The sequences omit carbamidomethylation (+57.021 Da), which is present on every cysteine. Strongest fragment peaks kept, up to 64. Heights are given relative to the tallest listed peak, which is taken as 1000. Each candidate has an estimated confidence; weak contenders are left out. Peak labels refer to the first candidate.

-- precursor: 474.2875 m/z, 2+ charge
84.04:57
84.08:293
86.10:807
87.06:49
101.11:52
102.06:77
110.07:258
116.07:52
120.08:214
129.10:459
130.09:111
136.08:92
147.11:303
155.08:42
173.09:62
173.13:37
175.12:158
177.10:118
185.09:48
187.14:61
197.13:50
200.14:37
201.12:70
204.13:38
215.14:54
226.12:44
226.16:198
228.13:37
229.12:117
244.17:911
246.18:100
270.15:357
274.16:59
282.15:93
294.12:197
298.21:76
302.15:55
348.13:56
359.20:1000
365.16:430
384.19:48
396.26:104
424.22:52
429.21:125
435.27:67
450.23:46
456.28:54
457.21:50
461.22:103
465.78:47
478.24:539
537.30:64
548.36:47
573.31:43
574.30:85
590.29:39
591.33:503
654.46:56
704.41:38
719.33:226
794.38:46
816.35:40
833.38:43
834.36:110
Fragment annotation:
147.11 → y1
244.17 → y2
654.46 → y6
396.26 → y7(2+)
294.12 → b2
365.16 → b3
478.24 → b4
591.33 → b5
704.41 → b6
129.10 → y1-H2O
130.09 → y1-NH3
226.16 → y2-H2O
348.13 → b3-NH3
461.22 → b4-NH3
573.31 → b5-H2O
574.30 → b5-NH3
465.78 → parent-NH3(2+)
298.21 → int AIL
435.27 → int HAIL
84.08 → imm K-NH3
86.10 → imm L/I
87.06 → imm N
101.11 → imm K
110.07 → imm H
First choice: [Acetyl]-NHAILIPK
ID confidence: firm, 99%
Also possible: none close
Modifications: acetylation on the N-terminus
Formula: C44H74N12O11
Error: +0.5 ppm
Explained intensity: 58%
Bond coverage: 7 of 7

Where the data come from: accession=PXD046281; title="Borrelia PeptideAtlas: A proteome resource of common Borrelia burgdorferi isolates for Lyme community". The sample derives from Borreliella burgdorferi. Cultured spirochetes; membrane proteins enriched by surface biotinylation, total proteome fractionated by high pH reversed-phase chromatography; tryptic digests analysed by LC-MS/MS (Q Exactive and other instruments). Experimental condition: run type: fraction series; strain: B31-5A4; extract: total proteome, high pH reversed-phase fractionation; fraction: fraction 7.